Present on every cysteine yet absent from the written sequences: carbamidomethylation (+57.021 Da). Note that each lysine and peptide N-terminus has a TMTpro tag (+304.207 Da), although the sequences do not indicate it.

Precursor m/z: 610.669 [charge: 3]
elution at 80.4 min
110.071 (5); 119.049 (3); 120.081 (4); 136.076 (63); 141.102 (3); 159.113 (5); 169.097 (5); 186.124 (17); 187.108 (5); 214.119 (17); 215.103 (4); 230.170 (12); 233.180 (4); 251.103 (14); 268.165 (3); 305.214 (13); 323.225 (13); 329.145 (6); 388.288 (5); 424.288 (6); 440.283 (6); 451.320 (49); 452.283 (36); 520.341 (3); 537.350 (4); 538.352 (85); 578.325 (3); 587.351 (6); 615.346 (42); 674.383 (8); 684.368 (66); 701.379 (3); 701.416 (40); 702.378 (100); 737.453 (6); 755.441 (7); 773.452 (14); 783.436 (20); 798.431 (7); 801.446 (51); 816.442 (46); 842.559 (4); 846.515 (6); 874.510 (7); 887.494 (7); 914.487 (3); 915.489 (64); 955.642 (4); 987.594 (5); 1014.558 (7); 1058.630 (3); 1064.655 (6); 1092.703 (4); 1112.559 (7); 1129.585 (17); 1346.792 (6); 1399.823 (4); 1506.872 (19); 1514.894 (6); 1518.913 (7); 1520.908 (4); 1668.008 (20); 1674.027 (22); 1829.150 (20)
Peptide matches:
  FYSVNVDYSK: 99%
PTMs: only the fixed ones; Chemical formula: C73[13C]14H130N14[15N]4O24; Theoretical neutral mass: 1828.9856 Da; Backbone bonds with an ion: 9 of 9; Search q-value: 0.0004; Residues the ladder does not order: none
Fragment annotation: 120.081 Imm-F | 136.076 Imm-Y | 159.113 int SV-CO | 169.097 int SV-H2O | 186.124 int VN-CO | 187.108 int SV | 214.119 int VN | 215.103 int VD | 251.103 int YS | 305.214 whole tag | 329.145 int NVD | 424.288 a1 | 451.320 y1 | 452.283 b1 | 520.341 y2-H2O | 538.352 y2 | 587.351 a2 | 615.346 b2 | 674.383 a3 | 684.368 b3-H2O | 701.416 y3 | 702.378 b3 | 773.452 a4 | 783.436 b4-H2O | 798.431 y4-H2O | 801.446 b4 | 816.442 y4 | 887.494 a5 | 915.489 b5 | 1014.558 b6 | 1112.559 b7-NH3 | 1129.585 b7

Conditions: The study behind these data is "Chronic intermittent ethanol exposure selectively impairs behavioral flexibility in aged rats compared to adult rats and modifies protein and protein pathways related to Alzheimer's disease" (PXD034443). The sample comes from Rattus norvegicus. Sample details: material: hippocampus; time: young adult (8 weeks old at start); tmt mix: ethanol gavage and water gavage rats; fraction: 1. The protease here was trypsin. These spectra were measured on Q Exactive HF.